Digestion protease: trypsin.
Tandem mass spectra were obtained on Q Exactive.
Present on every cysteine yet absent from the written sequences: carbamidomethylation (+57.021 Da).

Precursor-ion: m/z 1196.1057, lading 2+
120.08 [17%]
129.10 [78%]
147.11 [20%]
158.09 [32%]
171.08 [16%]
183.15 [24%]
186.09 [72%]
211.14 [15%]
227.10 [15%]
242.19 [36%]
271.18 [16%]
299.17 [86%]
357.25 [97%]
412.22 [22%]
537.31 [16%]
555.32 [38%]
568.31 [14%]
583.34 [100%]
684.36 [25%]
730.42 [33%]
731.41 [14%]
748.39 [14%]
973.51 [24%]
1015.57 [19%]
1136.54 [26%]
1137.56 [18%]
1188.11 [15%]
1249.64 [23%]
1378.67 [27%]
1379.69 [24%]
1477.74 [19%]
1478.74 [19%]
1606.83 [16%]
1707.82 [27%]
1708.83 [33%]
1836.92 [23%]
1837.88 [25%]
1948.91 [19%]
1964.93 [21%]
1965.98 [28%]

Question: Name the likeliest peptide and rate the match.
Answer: NALKQETEVELYNEFPEPIK [very high]

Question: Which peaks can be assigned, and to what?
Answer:
imm F: 120.08
y1-18: 129.10
y1: 147.11
a2: 158.09
internal PI-28: 183.15
b2: 186.09
internal PI: 211.14
internal PE: 227.10
y2-18: 242.19
a3: 271.18
b3: 299.17
y3: 357.25
b5-18: 537.31
b5: 555.32
y5: 583.34
b6: 684.36
y6: 730.42
y8: 973.51
y9: 1136.54
y10: 1249.64
y11: 1378.67
y12: 1477.74
y12 M+1: 1478.74
y13: 1606.83
y14: 1707.82
y14 M+1: 1708.83
y15: 1836.92
y16: 1964.93

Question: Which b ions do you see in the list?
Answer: b2, b3, b5 and b6.

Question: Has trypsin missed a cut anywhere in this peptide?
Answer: The sequence shows 1: after K4.

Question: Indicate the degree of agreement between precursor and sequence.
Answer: The theoretical m/z is 1196.1076, which gives an error of -1.6 ppm.

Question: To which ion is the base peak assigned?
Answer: m/z 583.34: y5, the last 5 residues (PEPIK), charge 1+.